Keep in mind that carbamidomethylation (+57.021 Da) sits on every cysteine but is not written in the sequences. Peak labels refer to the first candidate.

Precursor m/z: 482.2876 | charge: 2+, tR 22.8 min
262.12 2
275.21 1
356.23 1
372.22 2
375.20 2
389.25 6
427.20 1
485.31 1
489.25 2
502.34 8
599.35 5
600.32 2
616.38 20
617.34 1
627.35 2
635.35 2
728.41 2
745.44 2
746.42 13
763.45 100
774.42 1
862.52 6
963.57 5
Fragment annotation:
- FN internal, 262.12
- y2, 275.21
- LNK internal, 356.23
- y3-NH3, 372.22
- FNL internal, 375.20
- y3, 389.25
- y4-NH3, 485.31
- FNLN internal, 489.25
- y4, 502.34
- y5-NH3, 599.35
- y5, 616.38
- y6-NH3, 746.42
- y6, 763.45
- y7, 862.52
- prec, 963.57
Sequence: TVFNLNKK [99%]
Mods: none
Chemical formula: C44H74N12O12
Theoretical neutral mass: 962.5549 Da
Mass error: +5.9 ppm
Order not fixed by the main ion series: none

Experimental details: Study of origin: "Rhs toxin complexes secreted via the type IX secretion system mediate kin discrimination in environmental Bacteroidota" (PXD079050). Source species: Chryseobacterium nematophagum. Overnight culture supernatants were filtered and proteins precipitated with TCA, then digested with trypsin by FASP. Peptides were run by nanoLC on a C18 Aurora column coupled to a timsTOF HT in DDA-PASEF mode. Conditions of this sample: material: culture supernatant (secreted proteins); genotype: wild type; time: overnight culture; extract: TCA precipitation. Protease for the digest: trypsin. Data acquired on timsTOF HT.